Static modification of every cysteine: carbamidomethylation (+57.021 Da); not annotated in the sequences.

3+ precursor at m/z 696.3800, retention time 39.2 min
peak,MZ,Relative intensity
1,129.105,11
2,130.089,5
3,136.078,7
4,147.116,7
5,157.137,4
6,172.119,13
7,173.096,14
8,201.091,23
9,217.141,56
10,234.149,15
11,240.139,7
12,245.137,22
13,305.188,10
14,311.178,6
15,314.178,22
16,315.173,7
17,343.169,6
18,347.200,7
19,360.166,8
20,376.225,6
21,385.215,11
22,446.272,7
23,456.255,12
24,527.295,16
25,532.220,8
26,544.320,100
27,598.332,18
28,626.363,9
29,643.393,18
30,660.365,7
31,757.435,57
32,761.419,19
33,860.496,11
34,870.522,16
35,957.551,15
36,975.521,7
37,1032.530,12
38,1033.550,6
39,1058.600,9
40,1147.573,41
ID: AKIGGIRMLDGDVTDVVEAK
How sure: 60%
Observed mass: 2086.118 Da
Identified fragments: y6 = 660.365, y10 = 1032.530

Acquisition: Biological source: Homo sapiens. The spectra were recorded with HCD fragmentation.